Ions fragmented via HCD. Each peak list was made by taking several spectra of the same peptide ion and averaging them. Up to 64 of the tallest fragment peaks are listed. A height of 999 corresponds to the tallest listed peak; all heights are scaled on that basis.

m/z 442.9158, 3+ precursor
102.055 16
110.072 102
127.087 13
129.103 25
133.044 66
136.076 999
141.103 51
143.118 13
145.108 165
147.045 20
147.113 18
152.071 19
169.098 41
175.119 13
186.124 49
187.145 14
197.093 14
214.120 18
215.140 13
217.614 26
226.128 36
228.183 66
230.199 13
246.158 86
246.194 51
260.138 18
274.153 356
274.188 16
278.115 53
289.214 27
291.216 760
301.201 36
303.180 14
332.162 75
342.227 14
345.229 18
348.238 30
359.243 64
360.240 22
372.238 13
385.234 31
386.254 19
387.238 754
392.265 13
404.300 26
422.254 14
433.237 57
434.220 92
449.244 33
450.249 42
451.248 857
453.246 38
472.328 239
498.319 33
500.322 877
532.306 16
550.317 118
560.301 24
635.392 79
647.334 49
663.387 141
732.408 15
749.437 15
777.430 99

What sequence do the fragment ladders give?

Taking the precursor at m/z 442.9158 with its charge of 3+, we get a neutral mass of 1325.726 Da.

For the y series, read from the C-terminus and start from water plus a proton (19.018):
y1 291.216: +272.198 = K(+144.10)
y ion 451.248: +160.032 = a gap that may be C + G (this step gives no order)
y ion 550.317: +99.069 = V
The gap from the last y ion to the whole peptide (MH+) is 776.42, which corresponds to a gap that this step does not resolve

The b-ion series, read from the N-terminus, with a start of 1.007 (one proton):
b1 274.153: +273.146 = E with the terminal +144.10
b2 387.238: +113.085 = L/I
b3 500.322: +113.084 = L/I
b4 663.387: +163.065 = Y
b5 777.430: +114.043 = N
Whole peptide (MH+, less water) minus the last b ion: 531.29 = a gap that this step does not resolve

Putting the steps together: (itraq4)-ELLYNV{160.032}K(itraq4). This is not a full sequence. L = Leu or Ile.

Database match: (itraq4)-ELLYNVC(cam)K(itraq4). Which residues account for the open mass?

The gap of 160.032 is C(cam), calculated 160.031.
Calculated mass 1325.726 Da; observed 1325.726 Da.

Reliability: 0.99
Ion assignments: 291.22 -> y1, 451.25 -> y2, 226.13 -> y2^2, 550.32 -> y3, 274.15 -> b1, 387.24 -> b2, 500.32 -> b3, 663.39 -> b4, 777.43 -> b5, 274.19 -> y1-NH3, 433.24 -> y2-H2O, 434.22 -> y2-NH3, 217.61 -> y2-NH3^2, 532.31 -> y3-H2O, 647.33 -> y4-NH3, 246.16 -> a1, 359.24 -> a2, 472.33 -> a3, 635.39 -> a4, 749.44 -> a5, 186.12 -> int NV-CO, 214.12 -> int NV, 278.12 -> int YN, 102.06 -> imm E, 133.04 -> imm C(cam), 136.08 -> imm Y, 145.11 -> cleaved tag, 360.24 -> a2 isotope